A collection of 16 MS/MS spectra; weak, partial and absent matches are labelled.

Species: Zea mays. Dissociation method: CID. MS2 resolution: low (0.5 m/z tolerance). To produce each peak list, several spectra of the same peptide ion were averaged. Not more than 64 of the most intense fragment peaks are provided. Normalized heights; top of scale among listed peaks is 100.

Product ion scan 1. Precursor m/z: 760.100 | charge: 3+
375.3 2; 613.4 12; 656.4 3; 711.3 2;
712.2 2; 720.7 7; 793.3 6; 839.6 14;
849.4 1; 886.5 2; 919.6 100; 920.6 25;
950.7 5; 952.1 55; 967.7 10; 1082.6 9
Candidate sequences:
1) (tmt)-QALALLQDNYPEFVAK(tmt) (confidence 90%)
Ions assigned: b4+ (613.4), y9++ (656.4), b12++ (793.3), b6+ (839.6), y6+ (919.6), y6+ isotope (920.6), b7-NH3+ (950.7), b15++ (952.1), b7+ (967.7), y7+ (1082.6)

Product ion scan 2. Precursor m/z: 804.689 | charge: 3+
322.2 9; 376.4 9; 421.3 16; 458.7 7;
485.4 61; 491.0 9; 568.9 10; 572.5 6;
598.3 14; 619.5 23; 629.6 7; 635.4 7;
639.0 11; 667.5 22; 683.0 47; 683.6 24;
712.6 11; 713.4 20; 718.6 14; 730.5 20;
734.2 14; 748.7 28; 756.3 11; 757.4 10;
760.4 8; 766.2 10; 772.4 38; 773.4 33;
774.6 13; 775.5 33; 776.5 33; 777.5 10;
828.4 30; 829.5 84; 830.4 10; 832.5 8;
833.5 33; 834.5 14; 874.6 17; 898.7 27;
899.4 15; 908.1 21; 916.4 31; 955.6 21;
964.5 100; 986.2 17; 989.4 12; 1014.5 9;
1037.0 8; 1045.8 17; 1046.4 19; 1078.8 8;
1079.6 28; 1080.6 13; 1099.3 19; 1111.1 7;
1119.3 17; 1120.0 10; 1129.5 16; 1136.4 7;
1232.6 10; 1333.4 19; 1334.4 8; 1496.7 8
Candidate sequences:
1) (tmt)-GIGDGTVSYGM(ox)DDADDIYM(ox)R (confidence 99%)
Ions assigned: y2+ (322.2), y3+ (485.4), b10++ (568.9), b4+ (572.5), y4+ (598.3), y10++ (639.0), y11++ (667.5), y5+ (713.4), b6+ (730.5), y12++ or b13-H2O++ (748.7), y6+ (828.4), b7+ (829.5), b7+ isotope (830.4), y7+ (899.4), b16++ (908.1), b8+ (916.4), b17-H2O++ (955.6), b17++ (964.5), y8+ (1014.5), b18-H2O++ (1037.0), b18++ (1046.4), b9+ (1079.6), b9+ isotope (1080.6), y9+ (1129.5), y11+ (1333.4), y11+ isotope (1334.4), y12+ (1496.7)

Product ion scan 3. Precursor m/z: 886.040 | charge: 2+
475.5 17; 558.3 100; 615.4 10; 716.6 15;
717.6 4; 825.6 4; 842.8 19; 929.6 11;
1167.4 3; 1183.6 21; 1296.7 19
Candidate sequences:
1) (tmt)-NVDGLDIVQLVK(tmt) (confidence 90%)
Ions assigned: y2+ (475.5), b3+ (558.3), b4+ (615.4), y4+ (716.6), y4+ isotope (717.6), b6-H2O+ (825.6), b9+ (1183.6), b10+ (1296.7)

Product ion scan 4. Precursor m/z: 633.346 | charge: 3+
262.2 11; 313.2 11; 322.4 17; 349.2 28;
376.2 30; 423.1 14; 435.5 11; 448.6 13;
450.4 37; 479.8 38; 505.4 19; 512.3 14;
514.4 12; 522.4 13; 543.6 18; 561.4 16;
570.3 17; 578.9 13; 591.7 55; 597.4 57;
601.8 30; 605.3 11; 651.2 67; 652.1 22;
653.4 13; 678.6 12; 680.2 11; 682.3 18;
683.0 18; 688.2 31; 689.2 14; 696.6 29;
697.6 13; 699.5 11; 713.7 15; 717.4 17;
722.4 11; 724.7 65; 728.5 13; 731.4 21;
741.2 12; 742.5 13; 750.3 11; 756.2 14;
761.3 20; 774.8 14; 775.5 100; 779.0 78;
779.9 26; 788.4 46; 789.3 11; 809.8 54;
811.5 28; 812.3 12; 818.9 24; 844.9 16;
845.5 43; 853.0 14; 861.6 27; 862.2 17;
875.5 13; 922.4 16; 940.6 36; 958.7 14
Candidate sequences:
1) (tmt)-VLQFAGIEDVFTSSR (confidence 99%)
Ions assigned: y2+ (262.2), y3+ (349.2), y4+ (450.4), b7++ (479.8), y11++ (591.7), y5+ (597.4), b9++ (601.8), y6+ (696.6), y6+ isotope (697.6), b4-H2O+ (699.5), b4+ (717.4), b12++ (775.5), b5+ (788.4), b5+ isotope (789.3), y7+ (811.5), y7+ isotope (812.3), b6+ (845.5), y8+ (940.6), b7+ (958.7)

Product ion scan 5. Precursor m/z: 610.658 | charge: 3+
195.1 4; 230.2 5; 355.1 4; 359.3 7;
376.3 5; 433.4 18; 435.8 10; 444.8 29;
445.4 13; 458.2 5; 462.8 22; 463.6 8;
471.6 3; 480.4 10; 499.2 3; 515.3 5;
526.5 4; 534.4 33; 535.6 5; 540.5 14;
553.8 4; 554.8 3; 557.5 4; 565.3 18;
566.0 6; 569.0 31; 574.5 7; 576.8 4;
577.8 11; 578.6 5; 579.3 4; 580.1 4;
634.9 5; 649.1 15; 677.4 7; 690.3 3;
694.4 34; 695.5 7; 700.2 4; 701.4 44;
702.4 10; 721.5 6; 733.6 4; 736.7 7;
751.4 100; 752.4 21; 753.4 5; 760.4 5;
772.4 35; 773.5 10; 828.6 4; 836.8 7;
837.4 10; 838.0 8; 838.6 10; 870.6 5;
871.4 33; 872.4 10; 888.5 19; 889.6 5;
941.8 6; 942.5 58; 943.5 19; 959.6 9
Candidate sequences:
1) (tmt)-EVGADAVAHGC(cam)TGK(tmt) (confidence 99%)
Ions assigned: y1+ (376.3), y2+ (433.4), y6++ (444.8), b8-H2O++ (462.8), y7++ (480.4), b3+ (515.3), y3+ (534.4), y3+ isotope (535.6), b9++ (540.5), y9++ (565.3), b10++ (569.0), b11++ (649.1), y4-NH3+ (677.4), y4+ (694.4), y4+ isotope (695.5), b5+ (701.4), b5+ isotope (702.4), y13++ (736.7), y5+ (751.4), y5+ isotope (752.4), b6+ (772.4), b6+ isotope (773.5), b7+ (871.4), b7+ isotope (872.4), y6+ (888.5), y6+ isotope (889.6), b8+ (942.5), b8+ isotope (943.5), y7+ (959.6)

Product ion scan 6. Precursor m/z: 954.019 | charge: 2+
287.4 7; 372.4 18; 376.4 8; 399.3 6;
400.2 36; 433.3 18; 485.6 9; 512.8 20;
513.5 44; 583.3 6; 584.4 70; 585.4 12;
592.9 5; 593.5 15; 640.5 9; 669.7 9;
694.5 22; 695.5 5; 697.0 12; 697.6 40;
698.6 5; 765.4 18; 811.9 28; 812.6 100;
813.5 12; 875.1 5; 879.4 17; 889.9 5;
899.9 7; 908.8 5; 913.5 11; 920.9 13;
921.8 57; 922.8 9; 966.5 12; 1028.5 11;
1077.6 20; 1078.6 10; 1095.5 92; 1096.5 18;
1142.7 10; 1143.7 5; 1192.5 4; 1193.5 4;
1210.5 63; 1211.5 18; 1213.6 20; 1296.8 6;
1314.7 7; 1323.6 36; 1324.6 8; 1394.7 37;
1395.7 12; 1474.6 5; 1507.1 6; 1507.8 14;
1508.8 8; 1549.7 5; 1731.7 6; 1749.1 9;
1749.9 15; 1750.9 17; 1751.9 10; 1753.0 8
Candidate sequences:
1) (tmt)-GILAIDESNATC(cam)GK(tmt) (confidence 99%)
Ions assigned: b1+ (287.4), a2+ (372.4), y1+ (376.4), b2+ (400.2), y2+ (433.3), a3+ (485.6), b3+ (513.5), b4+ (584.4), b4+ isotope (585.4), y3+ (593.5), a5+ (669.7), y4+ (694.5), y4+ isotope (695.5), b5+ (697.6), b5+ isotope (698.6), y5+ (765.4), b6+ (812.6), b6+ isotope (813.5), y6+ (879.4), y7+ (966.5), b8+ (1028.5), y8-H2O+ (1077.6), y8-H2O+ isotope (1078.6), y8+ (1095.5), y8+ isotope (1096.5), b9+ (1142.7), b9+ isotope (1143.7), y9-H2O+ (1192.5), y9-NH3+ (1193.5), y9+ (1210.5), y9+ isotope (1211.5), b10+ (1213.6), b11-H2O+ (1296.8), b11+ (1314.7), y10+ (1323.6), y10+ isotope (1324.6), y11+ (1394.7), y11+ isotope (1395.7), b12+ (1474.6), y12+ (1507.8), y12+ isotope (1508.8)

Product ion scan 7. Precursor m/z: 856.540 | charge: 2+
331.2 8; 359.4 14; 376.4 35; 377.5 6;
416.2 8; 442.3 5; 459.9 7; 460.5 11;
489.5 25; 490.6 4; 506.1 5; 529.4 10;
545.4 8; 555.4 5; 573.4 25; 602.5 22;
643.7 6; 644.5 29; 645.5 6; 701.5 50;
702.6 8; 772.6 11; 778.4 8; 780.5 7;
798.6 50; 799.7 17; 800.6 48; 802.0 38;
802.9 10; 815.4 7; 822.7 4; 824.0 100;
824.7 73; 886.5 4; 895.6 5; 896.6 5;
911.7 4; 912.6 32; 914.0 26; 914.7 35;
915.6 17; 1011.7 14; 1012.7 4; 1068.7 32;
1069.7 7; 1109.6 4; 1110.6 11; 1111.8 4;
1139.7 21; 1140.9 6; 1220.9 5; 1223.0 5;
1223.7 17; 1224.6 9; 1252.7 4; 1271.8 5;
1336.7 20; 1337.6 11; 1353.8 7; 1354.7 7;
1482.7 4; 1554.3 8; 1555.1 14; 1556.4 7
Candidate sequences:
1) (tmt)-ETLAGVNPVIIK(tmt) (confidence 99%)
Ions assigned: a1+ (331.2), b1+ (359.4), y1+ (376.4), y1+ isotope (377.5), b2-H2O+ (442.3), b2+ (460.5), y2+ (489.5), y2+ isotope (490.6), a3+ (545.4), b3-H2O+ (555.4), b3+ (573.4), y3+ (602.5), b4+ (644.5), b4+ isotope (645.5), b5+ or y4+ (701.5), a6+ (772.6), y5-H2O+ (780.5), y5+ (798.6), y5+ isotope (799.7), b6+ (800.6), a7+ (886.5), y6-NH3+ (895.6), b7-H2O+ (896.6), y6+ (912.6), b7+ (914.7), b7+ isotope (915.6), y7+ or b8+ (1011.7), y8+ (1068.7), y8+ isotope (1069.7), b9+ (1110.6), b9+ isotope (1111.8), y9+ (1139.7), b10+ (1223.7), b10+ isotope (1224.6), y10+ (1252.7), b11+ (1336.7), b11+ isotope (1337.6), y11+ (1353.8), y11+ isotope (1354.7)

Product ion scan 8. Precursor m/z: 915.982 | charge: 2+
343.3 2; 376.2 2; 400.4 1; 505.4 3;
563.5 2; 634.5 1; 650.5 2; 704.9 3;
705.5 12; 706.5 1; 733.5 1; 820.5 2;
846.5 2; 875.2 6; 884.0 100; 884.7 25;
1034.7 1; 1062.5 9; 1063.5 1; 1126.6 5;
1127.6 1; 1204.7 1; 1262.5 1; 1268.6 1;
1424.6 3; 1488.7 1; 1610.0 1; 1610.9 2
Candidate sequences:
1) (tmt)-IGYSM(ox)ITDAEEK(tmt) (confidence 90%)
Ions assigned: b1+ (343.3), y1+ (376.2), b2+ (400.4), y2+ (505.4), y3+ (634.5), b4+ (650.5), y4+ (705.5), y4+ isotope (706.5), y5+ (820.5), b8+ (1126.6), b8+ isotope (1127.6)

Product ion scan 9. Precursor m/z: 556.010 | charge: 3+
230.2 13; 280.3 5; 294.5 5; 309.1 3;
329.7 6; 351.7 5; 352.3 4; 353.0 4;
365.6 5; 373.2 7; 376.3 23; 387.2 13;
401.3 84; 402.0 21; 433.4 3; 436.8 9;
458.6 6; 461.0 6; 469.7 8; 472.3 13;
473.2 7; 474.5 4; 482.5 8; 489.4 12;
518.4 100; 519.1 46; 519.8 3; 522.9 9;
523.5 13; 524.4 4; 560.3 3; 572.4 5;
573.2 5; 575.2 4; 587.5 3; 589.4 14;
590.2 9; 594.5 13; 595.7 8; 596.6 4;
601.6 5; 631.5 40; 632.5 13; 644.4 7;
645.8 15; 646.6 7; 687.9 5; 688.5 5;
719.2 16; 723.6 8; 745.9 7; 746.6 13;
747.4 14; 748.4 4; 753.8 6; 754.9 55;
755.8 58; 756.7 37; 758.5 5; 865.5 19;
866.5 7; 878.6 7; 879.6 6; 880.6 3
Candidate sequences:
1) (tmt)-K(tmt)VDAAEAFK(tmt) (confidence 99%)
Ions assigned: y1+ (376.3), b3++ (401.3), y6++ (433.4), b4++ (436.8), b5++ (472.3), y2+ (523.5), y2+ isotope (524.4), b7++ (572.4), b1+ (587.5), y3+ (594.5), b8++ (645.8), y4+ (723.6), y6+ (865.5), y6+ isotope (866.5)

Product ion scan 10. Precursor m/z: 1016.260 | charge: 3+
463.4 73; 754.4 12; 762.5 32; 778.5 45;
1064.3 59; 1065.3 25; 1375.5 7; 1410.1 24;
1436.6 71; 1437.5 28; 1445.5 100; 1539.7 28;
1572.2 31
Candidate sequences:
1) (tmt)-GVSLLLPTDIVVADK(tmt)FAADAESK(tmt) (confidence 60%)
Ions assigned: y2+ (463.4), b13++ (754.4), y5+ (778.5), b16++ (1064.3), b12+ (1436.6), b12+ isotope (1437.5), y10+ (1539.7)

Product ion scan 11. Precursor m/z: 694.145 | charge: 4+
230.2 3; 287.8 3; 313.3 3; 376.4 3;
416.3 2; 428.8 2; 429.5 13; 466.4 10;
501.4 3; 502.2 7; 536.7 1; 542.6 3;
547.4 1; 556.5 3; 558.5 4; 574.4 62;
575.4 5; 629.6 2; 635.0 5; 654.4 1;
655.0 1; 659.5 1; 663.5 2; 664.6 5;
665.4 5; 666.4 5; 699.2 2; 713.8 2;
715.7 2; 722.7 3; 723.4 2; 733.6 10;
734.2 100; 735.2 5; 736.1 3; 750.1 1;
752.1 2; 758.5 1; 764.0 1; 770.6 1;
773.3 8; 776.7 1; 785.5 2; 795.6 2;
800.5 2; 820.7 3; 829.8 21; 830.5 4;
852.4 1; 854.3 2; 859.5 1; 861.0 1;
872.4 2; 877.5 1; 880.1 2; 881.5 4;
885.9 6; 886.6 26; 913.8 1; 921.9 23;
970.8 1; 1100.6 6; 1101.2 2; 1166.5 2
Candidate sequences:
1) (tmt)-FSMAPFQQYTDLLAK(tmt)PTK(tmt) (confidence 99%)
Ions assigned: y3++ (287.8), y1+ (376.4), y4++ (466.4), y3-H2O+ (556.5), y6++ (558.5), y3+ (574.4), y3+ isotope (575.4), b4+ (666.4), b11++ (773.3), y10-H2O++ (795.6), b12++ (829.8), b13++ (886.6), b14++ (921.9), b15++ (1100.6)

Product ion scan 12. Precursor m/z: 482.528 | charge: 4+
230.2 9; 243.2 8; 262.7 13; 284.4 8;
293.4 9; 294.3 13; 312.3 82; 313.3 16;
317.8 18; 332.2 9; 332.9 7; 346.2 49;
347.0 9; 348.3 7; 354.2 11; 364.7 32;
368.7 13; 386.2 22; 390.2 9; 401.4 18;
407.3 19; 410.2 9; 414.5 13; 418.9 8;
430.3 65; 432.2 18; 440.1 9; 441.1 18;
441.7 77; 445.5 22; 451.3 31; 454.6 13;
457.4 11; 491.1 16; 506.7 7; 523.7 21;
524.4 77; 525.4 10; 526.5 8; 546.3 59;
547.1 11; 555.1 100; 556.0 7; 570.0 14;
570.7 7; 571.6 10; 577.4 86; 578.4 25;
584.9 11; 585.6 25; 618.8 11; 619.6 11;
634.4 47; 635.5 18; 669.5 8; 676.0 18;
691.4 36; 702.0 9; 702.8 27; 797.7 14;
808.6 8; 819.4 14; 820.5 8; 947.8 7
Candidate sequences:
1) (tmt)-TVFGGQQVK(tmt)PDHR (confidence 99%)
Ions assigned: y4++ (262.7), y2+ (312.3), b5++ (346.2), b6-H2O++ (401.4), b6++ or y3-NH3+ (410.2), b2+ (430.3), y10+++ (451.3), y6++ (491.1), y7++ (555.1), b3+ (577.4), b3+ isotope (578.4), y8++ (618.8), b4+ (634.4), b4+ isotope (635.5), y10++ (676.0), b5+ (691.4), b11++ (808.6), b6+ (819.4), b6+ isotope (820.5)

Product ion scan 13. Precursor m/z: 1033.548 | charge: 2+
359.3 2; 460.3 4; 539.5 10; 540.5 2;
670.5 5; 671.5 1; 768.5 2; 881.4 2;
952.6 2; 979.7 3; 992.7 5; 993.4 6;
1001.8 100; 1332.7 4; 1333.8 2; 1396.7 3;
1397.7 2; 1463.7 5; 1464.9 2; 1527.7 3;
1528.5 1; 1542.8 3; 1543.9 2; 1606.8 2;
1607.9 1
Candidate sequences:
1) (tmt)-ETPLPM(ox)EAALNDYK(tmt) (confidence 90%)
Ions assigned: b2+ (460.3), y2+ (539.5), y2+ isotope (540.5), b4+ (670.5), b4+ isotope (671.5), y4+ (768.5), y5+ (881.4), y6+ (952.6), y10+ (1396.7), y10+ isotope (1397.7), b12+ (1527.7)

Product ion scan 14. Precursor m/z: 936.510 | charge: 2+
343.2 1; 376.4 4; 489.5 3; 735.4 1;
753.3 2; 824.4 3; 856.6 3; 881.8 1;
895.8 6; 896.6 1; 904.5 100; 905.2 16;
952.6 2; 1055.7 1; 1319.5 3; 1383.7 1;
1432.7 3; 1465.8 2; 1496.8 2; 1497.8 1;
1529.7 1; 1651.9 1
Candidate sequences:
1) (tmt)-IC(cam)SYAQGM(ox)NIIK(tmt) (confidence 90%)
Ions assigned: b1+ (343.2), y1+ (376.4), y2+ (489.5), b4-H2O+ (735.4), b4+ (753.3), b5+ (824.4), b6+ (952.6), b10+ (1383.7), b11+ (1496.8), b11+ isotope (1497.8)

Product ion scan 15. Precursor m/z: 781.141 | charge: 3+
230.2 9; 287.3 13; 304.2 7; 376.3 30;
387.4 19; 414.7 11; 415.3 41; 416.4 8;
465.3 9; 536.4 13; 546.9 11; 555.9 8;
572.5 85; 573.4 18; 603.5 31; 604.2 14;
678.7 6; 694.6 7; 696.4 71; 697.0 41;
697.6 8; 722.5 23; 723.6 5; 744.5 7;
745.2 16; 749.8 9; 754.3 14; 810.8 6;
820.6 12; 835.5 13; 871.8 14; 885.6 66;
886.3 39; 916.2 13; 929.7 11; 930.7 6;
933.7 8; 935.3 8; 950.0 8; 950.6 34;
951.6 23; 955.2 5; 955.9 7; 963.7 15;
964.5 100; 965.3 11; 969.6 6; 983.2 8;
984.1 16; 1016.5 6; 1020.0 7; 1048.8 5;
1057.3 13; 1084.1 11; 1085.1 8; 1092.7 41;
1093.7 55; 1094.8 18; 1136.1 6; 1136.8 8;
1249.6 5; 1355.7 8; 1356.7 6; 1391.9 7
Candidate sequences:
1) (tmt)-GQPPIIDGELYK(tmt)PVK(tmt) (confidence 99%)
Ions assigned: y1+ (376.3), a2+ (387.4), b2+ (415.3), b2+ isotope (416.4), y5++ (546.9), y3+ (572.5), y3+ isotope (573.4), y6++ (603.5), y8++ (696.4), b5+ (722.5), b5+ isotope (723.6), y9-H2O++ (745.2), y9++ (754.3), b6+ (835.5), b12++ (885.6), y4+ (929.7), y4+ isotope (930.7), b7+ (950.6), b7+ isotope (951.6), y13-H2O++ (955.2), y13++ (964.5), b14++ (984.1), y5+ (1092.7), b9+ (1136.8), b10+ (1249.6), y8+ (1391.9)

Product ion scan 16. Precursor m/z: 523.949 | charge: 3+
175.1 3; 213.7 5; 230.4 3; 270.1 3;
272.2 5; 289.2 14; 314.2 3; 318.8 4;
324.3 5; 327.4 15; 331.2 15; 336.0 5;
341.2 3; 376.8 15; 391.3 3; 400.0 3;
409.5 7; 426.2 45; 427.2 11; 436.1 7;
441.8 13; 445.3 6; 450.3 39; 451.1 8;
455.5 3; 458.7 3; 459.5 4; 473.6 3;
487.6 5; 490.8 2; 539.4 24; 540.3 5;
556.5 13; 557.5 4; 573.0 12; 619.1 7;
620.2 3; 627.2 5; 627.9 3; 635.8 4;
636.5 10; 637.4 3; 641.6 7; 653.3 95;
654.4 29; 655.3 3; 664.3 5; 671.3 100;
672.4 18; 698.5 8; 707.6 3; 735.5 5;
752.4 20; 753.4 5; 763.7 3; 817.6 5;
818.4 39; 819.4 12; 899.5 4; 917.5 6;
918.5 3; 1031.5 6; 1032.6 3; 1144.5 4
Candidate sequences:
1) (tmt)-TPQDFVNLHNR (confidence 99%)
Ions assigned: y1+ (175.1), y3++ (213.7), y2-NH3+ (272.2), y2+ (289.2), y5++ (327.4), b1+ (331.2), y6++ (376.8), y3+ (426.2), y3+ isotope (427.2), y7++ (450.3), y4+ (539.4), y4+ isotope (540.3), b3+ (556.5), b3+ isotope (557.5), b8++ (573.0), y5+ (653.3), y5+ isotope (654.4), b4+ (671.3), b4+ isotope (672.4), b10++ (698.5), y6+ (752.4), y6+ isotope (753.4), b5+ (818.4), b5+ isotope (819.4), b6+ (917.5), b6+ isotope (918.5), b7+ (1031.5), b7+ isotope (1032.6), b8+ (1144.5)